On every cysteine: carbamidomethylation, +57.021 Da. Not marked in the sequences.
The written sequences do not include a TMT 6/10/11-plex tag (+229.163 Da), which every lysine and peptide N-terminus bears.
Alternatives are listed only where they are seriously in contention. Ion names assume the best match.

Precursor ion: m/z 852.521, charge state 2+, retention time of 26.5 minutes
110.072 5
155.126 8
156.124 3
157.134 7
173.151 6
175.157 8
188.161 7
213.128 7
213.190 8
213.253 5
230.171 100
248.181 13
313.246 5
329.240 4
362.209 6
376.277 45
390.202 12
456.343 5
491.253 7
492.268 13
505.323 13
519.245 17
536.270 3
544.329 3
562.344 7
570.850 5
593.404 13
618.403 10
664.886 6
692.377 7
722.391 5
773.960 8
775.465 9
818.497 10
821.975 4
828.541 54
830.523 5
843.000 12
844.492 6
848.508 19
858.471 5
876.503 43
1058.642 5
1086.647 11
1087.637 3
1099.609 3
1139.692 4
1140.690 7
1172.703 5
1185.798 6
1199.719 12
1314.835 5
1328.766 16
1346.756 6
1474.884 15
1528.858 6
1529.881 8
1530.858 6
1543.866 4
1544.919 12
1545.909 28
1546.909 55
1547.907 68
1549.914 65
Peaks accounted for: y(1) = 376.277, y(2) = 505.323, y(3) = 618.403, y(6) = 1185.798, y(6)(2+) = 593.404, y(7) = 1314.835, b(1) = 390.202, b(2) = 519.245, b(5) = 1086.647, b(6) = 1199.719, b(7) = 1328.766, b(7)(2+) = 664.886, a(1) = 362.209, a(2) = 491.253, a(5) = 1058.642, whole tag = 230.171
Possible sequences: {"CELPKLEK": "95%"}
Mods: only the fixed ones
Elemental formula: C68[13C]12H137N14[15N]3O20S
Monoisotopic mass: 1703.0260 Da
Explained intensity: 32%
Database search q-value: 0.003
Neutral mass: 1703.027 Da

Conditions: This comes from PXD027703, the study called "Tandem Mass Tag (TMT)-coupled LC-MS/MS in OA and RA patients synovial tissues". Taxon: Homo sapiens. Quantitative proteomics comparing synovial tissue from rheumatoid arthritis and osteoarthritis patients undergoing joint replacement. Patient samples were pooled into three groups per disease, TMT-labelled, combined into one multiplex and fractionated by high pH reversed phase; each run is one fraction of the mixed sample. Recorded for this sample: run type: fraction series; material: synovial tissue; mixed groups: rheumatoid arthritis pools and osteoarthritis pools; extract: high pH reversed-phase peptide fraction. Cleavage enzyme: trypsin. The peptide ions were fragmented by HCD; the mass spectrometer was Q Exactive.